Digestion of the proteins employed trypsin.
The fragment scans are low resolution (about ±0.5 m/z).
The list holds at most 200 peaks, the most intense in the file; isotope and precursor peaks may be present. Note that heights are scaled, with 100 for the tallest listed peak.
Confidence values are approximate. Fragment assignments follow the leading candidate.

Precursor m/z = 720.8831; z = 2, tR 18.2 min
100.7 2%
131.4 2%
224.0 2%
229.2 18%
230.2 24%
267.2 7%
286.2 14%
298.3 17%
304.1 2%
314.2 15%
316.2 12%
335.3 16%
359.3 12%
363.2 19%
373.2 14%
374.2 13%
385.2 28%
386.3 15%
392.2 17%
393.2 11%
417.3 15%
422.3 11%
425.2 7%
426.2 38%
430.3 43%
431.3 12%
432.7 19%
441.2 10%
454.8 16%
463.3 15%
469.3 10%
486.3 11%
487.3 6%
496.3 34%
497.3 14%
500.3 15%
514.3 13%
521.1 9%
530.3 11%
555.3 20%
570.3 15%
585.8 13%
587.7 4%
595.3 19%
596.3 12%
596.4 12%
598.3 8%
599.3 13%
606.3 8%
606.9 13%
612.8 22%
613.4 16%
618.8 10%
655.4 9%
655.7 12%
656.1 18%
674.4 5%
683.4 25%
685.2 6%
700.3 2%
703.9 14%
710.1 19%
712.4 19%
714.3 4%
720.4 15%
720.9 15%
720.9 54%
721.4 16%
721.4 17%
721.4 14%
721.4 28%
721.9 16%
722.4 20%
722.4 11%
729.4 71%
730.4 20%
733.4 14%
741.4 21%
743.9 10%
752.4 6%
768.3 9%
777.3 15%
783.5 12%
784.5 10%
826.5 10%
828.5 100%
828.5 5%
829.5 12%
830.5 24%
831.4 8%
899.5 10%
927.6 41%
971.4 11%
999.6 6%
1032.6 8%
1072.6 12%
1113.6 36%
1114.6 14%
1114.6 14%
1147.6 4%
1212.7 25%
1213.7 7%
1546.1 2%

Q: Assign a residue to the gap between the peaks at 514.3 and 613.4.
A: gap=99.1; residue=valine (V); residue mass=99.1

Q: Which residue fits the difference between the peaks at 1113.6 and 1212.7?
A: The gap amounts to 99.1; the matching residue is valine (V) at residue mass 99.1.

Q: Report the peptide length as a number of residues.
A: Residues: 14.

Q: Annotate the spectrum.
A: [(229.2, "b2"), (373.2, "y3"), (425.2, "b4-H2O"), (430.3, "y4"), (431.3, "y4 M+1"), (486.3, "a5"), (496.3, "b5-H2O"), (497.3, "b5-H2O M+1"), (514.3, "b5"), (595.3, "b6-H2O"), (606.9, "y12++"), (613.4, "b6"), (729.4, "y7"), (730.4, "y7 M+1"), (828.5, "y8"), (927.6, "y9"), (1113.6, "y11"), (1114.6, "y11 M+1"), (1147.6, "b12-H2O"), (1212.7, "y12"), (1213.7, "y12 M+1")]

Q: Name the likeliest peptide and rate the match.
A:
#1 EVVDAVVDAIGPEK (confidence 99%)

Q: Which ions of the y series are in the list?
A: y3, y4, y7, y8, y9, y11 and y12.

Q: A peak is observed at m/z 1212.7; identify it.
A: Identity of m/z 1212.7: y12 - the last 12 residues (VDAVVDAIGPEK), charge 1+.